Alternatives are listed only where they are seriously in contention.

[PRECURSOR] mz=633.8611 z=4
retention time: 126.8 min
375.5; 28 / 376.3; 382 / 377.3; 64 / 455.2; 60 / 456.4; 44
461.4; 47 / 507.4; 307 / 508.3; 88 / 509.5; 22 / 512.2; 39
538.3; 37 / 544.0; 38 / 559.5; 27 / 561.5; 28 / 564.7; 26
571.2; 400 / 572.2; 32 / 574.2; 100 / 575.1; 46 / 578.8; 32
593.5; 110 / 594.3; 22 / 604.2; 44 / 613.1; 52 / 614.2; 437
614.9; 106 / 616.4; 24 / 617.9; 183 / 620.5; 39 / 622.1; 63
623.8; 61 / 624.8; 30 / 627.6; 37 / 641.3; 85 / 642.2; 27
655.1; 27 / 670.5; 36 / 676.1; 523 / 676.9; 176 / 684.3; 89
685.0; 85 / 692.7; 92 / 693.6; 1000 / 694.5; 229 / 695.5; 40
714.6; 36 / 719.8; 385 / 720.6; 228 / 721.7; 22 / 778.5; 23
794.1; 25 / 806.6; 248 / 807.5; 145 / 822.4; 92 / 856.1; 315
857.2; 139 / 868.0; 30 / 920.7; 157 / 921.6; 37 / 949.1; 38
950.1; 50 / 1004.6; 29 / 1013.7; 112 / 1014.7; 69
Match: (tmt)-LK(tmt)GDVDVSLPEVEGEMK(tmt)
Confidence: 99%
Could also be: n/a
Mods: a TMT 6/10/11-plex tag on the N-terminus, a TMT 6/10/11-plex tag on K2 and a TMT 6/10/11-plex tag on K17
Molecular formula: C103[13C]12H193N22[15N]3O35S
Theoretical neutral mass: 2531.4125 Da
Precursor mass error: +1.1 ppm
Matched intensity: 39%
Bonds covered: 8 of 16
Protein's organism: Homo sapiens
Fragment assignments:
y_1 376.3
y_1 isotope 377.3
y_2 507.4
y_2 isotope 508.3
y_8(2+) 574.2
b_7(2+) 593.5
b_9(2+) or y_4 693.6
b_11(2+) 806.6
y_5 822.4
b_12(2+) 856.1
b_13(2+) 920.7
b_14(2+) 949.1
b_15(2+) 1013.7

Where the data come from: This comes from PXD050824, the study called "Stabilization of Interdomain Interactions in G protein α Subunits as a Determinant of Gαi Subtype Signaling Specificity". Sample: Homo sapiens. The peptides come from proteins digested with trypsin. The spectra come from Orbitrap Fusion, and fragmentation was by CID. Low-resolution MS/MS; allow 0.5 m/z on fragment masses.